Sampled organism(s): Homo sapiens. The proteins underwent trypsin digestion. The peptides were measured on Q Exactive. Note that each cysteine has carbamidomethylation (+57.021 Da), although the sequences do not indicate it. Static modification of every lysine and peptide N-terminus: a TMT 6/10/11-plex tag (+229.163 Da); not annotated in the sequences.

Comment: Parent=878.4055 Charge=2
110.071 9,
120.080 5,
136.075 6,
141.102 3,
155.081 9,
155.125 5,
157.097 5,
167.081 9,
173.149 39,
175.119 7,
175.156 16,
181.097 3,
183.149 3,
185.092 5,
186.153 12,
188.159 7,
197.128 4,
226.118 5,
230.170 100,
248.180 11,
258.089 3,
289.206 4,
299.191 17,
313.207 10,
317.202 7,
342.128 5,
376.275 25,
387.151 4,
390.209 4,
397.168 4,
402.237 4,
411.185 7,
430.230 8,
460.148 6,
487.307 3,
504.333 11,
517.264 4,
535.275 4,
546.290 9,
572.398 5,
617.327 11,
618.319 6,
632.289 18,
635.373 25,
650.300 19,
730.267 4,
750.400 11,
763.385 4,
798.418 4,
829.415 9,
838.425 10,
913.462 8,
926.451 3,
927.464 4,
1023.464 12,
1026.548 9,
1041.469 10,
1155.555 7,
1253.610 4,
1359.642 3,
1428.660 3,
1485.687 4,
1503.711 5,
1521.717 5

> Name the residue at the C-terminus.
Residue: lysine (K).

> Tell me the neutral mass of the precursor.
The calculation (m/z − 1.00728) × 2 returns 1754.796 Da.

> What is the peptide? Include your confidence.
1. S(+79.97)MSDLYDMQK (98%)

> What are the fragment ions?
| m/z | ion |
|---|---|
| 230.170 | cleaved tag |
| 376.275 | y1 |
| 635.373 | y3 |
| 632.289 | b4-H3PO4 |
| 1023.464 | b7-H3PO4 |
| 750.400 | y4 |
| 504.333 | y2 |
| 829.415 | p-H3PO4²⁺ |
| 1026.548 | y6 |
| 430.230 | b2-H3PO4 |
| 913.462 | y5 |
| 136.075 | immonium Y |
| 730.267 | b4 |
| 397.168 | b1 |
| 517.264 | b3-H3PO4 |
| 487.307 | y2-NH3 |
| 1359.642 | y9 |

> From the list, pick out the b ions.
b1 and b4.

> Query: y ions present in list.
y1, y2, y3, y4, y5, y6 and y9.